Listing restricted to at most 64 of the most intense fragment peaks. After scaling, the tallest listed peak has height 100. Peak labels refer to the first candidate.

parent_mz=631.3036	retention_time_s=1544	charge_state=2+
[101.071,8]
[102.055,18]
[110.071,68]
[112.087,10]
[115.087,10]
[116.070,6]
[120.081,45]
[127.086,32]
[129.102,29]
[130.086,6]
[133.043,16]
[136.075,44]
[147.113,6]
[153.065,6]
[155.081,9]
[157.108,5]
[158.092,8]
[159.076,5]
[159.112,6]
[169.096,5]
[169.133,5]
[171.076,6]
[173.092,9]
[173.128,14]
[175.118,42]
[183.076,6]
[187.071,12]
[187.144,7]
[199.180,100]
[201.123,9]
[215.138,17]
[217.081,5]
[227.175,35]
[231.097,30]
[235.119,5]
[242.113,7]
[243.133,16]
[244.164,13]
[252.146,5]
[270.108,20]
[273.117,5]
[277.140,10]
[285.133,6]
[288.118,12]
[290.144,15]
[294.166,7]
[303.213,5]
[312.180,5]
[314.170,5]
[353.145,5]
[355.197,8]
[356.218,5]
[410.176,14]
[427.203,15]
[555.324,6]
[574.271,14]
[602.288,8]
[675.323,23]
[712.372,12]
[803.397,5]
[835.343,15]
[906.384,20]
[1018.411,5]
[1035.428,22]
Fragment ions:
290.144,y2
427.203,y3
574.271,y4
675.323,y5
835.343,y6
906.384,y7
1035.428,y8
227.175,b2
356.218,b3
273.117,y2-NH3
410.176,y3-NH3
1018.411,y8-NH3
199.180,a2
215.138,int(LE-CO)
243.133,int(LE)
285.133,int(FH)
294.166,int(HR)
314.170,int(LEA)
102.055,imm(E)
110.071,imm(H)
112.087,imm(R-NH3)
120.081,imm(F)
133.043,imm(C(cam))
Ranking:
1. LLEAC(cam)TFHRD (confidence 99%)
PTMs: carbamidomethylation on C5
Monoisotopic mass: 1260.5921 Da
Intensity explained: 52%
Bonds covered: 7 of 9
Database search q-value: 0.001
Source protein: Serotransferrin (LOC102544452, A0ABM5CQ71)
Location: 698-707
Species: Vicugna pacos
Measured neutral mass: 1260.593 Da

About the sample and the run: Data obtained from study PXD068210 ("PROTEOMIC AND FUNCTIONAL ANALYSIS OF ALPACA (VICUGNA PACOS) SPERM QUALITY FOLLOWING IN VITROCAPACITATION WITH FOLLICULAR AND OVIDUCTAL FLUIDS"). The biological source of the sample is Vicugna pacos. Sample details: material: follicular fluid; time: preovulatory (7-9 mm follicles). Proteolysis: trypsin. The spectra come from Q Exactive, and fragmentation was by HCD.